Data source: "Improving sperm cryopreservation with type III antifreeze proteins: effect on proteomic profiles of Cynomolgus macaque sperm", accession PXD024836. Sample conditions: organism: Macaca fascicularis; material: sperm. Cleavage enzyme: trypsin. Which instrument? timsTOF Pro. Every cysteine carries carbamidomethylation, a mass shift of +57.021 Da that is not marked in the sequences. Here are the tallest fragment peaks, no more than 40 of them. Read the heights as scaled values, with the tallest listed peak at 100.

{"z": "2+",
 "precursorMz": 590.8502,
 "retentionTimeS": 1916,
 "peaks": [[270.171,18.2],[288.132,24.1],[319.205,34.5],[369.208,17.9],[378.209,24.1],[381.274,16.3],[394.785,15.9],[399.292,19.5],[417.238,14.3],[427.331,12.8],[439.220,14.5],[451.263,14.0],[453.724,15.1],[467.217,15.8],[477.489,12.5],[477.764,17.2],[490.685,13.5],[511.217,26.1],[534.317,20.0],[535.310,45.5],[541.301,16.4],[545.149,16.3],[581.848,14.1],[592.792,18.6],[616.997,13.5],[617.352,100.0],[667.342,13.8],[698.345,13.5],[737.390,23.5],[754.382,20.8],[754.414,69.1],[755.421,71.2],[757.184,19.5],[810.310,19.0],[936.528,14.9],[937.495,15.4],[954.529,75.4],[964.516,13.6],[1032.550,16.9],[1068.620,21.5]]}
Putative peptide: LISLHTVELR
Chance of being right: 0.99
Modifications: none
Chemical formula: C53H93N15O15
Monoisotopic mass: 1179.6976 Da
Precursor error: -9.9 ppm
Share of listed intensity explained: 40%
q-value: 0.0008
Observed mass: 1179.686 Da
Order not shown by the fragments: S3-L4, T6-V7, E8-R10
Marked peaks: y3 417.238, internal ISLH 451.263, internal HTVE 467.217, y8^2 477.764, y9^2 534.317, precursor-H2O^2 581.848, y5 617.352, y6-NH3 737.390, y6 754.414, y8-H2O 936.528, y8-NH3 937.495, y8 954.529